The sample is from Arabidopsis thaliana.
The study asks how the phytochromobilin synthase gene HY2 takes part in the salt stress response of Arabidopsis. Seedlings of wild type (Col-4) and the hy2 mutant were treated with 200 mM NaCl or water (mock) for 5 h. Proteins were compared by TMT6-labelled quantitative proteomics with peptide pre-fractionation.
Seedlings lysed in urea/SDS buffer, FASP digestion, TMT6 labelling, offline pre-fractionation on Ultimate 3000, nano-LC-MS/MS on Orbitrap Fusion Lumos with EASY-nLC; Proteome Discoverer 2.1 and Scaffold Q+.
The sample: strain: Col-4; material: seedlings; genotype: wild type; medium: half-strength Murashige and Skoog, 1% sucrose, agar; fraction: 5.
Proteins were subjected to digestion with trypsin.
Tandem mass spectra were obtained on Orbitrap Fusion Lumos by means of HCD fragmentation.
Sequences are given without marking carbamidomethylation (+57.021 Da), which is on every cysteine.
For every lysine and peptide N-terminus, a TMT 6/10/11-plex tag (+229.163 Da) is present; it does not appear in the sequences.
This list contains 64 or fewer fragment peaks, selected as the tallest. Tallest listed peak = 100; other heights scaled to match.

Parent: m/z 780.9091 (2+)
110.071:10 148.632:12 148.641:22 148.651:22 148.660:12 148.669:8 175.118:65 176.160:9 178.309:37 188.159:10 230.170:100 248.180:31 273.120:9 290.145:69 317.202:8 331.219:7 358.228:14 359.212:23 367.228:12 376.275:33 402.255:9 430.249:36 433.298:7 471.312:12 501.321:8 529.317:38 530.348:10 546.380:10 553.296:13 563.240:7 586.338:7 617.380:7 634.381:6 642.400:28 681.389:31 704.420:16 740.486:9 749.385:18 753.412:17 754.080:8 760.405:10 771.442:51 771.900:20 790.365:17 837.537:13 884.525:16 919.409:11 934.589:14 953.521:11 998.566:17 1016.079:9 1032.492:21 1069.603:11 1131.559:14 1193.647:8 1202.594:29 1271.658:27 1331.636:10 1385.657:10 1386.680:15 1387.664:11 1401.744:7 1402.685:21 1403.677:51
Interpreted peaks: 175.12 (y1 +R); 290.15 (y2 +D); 563.24 (y5 +ASD); 790.37 (y7 +LN); 919.41 (y8 +E); 1032.49 (y9 +L); 1131.56 (y10 +V); 1202.59 (y11 +A); 359.21 (b1 +E); 430.25 (b2 +A); 529.32 (b3 +V); 642.40 (b4 +L); 771.44 (b5 +E); 884.53 (b6 +L); 998.57 (b7 +N); 1069.60 (b8 +A); 1271.66 (b10 +SD); 1386.68 (b11 +D); 273.12 (y2-NH3); 331.22 (a1); 402.26 (a2); 501.32 (a3); 771.90 (p-H2O++); 230.17 (intact tag)
Ranking:
1. EAVLELNASDDR 0.99
PTMs: only the fixed ones
Formula: C62[13C]4H110N17[15N]O25
Explained intensity: 53%
Cleavages seen: 10 of 11
Protein match: Replication factor C subunit 2 (RFC2, Q9CAM7)
Location: 79-90